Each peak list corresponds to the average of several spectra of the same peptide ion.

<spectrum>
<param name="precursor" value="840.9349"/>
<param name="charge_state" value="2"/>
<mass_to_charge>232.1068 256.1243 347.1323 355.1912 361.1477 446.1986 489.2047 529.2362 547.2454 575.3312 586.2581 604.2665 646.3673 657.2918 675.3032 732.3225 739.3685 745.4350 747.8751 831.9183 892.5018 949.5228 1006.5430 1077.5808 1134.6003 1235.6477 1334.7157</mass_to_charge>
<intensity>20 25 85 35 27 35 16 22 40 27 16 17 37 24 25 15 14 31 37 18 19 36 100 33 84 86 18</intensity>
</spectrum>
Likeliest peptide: SVC[+57.0215]VTGAGGFVASELVK [confident, 99%]
Chemical formula: C73H121N19O24S
Monoisotopic mass: 1679.8553 Da
Share of listed intensity explained: 88%
Bonds covered: 11 of 16
Order not fixed by the main ion series: S1-V2, S13-K17
Peak identities: 1006.54 (y10), 1235.65 (y13), 347.13 (b3), 1134.60 (y12), 547.25 (b5), 747.88 (y15^2+), 646.37 (y6), 949.52 (y9), 446.20 (b4), 1077.58 (y11), 745.44 (y7), 361.15 (int(C[+57.0215]VT)), 575.33 (y5), 675.30 (b7), 657.29 (b7-H2O), 529.24 (b5-H2O), 892.50 (y8), 831.92 (parent-H2O^2+), 1334.72 (y14), 604.27 (b6), 586.26 (b6-H2O), 732.32 (b8)

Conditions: Organism(s): Zea mays. Tandem mass spectra were obtained by CID.